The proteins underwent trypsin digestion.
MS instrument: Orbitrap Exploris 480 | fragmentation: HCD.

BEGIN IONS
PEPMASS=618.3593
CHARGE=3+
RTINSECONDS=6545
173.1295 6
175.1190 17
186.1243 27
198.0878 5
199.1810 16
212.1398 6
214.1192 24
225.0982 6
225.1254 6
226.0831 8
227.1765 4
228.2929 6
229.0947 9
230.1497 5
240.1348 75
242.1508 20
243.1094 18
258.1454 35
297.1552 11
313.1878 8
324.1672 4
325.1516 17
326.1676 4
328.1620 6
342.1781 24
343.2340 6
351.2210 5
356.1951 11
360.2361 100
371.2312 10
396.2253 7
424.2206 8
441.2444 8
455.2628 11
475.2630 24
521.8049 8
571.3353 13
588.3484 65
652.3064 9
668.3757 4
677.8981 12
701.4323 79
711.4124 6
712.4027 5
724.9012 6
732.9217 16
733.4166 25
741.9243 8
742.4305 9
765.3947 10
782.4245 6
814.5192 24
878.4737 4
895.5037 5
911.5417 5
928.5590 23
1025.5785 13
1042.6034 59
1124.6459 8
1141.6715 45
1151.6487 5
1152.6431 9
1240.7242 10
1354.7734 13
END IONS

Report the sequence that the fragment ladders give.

A neutral mass of 1852.056 Da follows from the precursor at m/z 618.3593 with charge 3+.

y series (read from the C-terminus; start 19.018, water plus a proton):
y1 175.1190: +156.1012 = R
y2 360.2361: +185.1171 = K(+57.02)
y3 475.2630: +115.0269 = D
y4 588.3484: +113.0854 = L/I
y5 701.4323: +113.0839 = L/I
y6 814.5192: +113.0869 = L/I
y7 928.5590: +114.0398 = N
y8 1042.6034: +114.0444 = N
y9 1141.6715: +99.0681 = V
y11 1354.7734: +213.1019 = maybe N + V; order not shown
Remaining mass between the last y ion and MH+: 498.29 = a stretch that the mass alone does not identify

Beginning at a proton (1.007), read the b ions from the N-terminus:
b ion 258.1454: +257.1381 = maybe E + K, or R + T; order not shown
b ion 371.2312: +113.0858 = L/I
b ion 712.4027: +341.1715 = a stretch that the mass alone does not identify
b ion 1152.6431: +440.2404 = a stretch that the mass alone does not identify

Given the precursor mass, the b ion at 371.2312 and the y ion at 1354.7734 break bonds that are 128.07 apart: Q

That gives {257.1381}LQ{213.1019}VNNLLLDK[+57.0215]R; these steps do not settle the rest. L = Leu or Ile.

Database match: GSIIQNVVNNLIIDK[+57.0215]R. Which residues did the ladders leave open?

257.1381 = GSI (calculated 257.138)
213.1019 = NV (calculated 213.111)
Its calculated mass is 1852.053 Da, and the precursor gives 1852.056.

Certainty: strong
Explained peaks: y1 175.1190; y2 360.2361; y3 475.2630; y4 588.3484; y5 701.4323; y5^2 351.2210; y6 814.5192; y7 928.5590; y8 1042.6034; y8^2 521.8049; y9 1141.6715; y9^2 571.3353; y11 1354.7734; y11^2 677.8981; y12^2 741.9243; b3 258.1454; b4 371.2312; b7 712.4027; b11 1152.6431; y7-NH3 911.5417; y8-NH3 1025.5785; y9-NH3 1124.6459; y12-H2O^2 732.9217; y12-NH3^2 733.4166; b3-H2O 240.1348; a3 230.1497; a4 343.2340; NV-CO internal 186.1243; II-CO internal 199.1810; NV internal 214.1192; II internal 227.1765; NN internal 229.0947; IQ internal 242.1508; QN internal 243.1094; NVV internal 313.1878; VNN internal 328.1620; QNV internal 342.1781; IQN internal 356.1951; QNVV internal 441.2444; IQNV internal 455.2628; y12^2+i 742.4305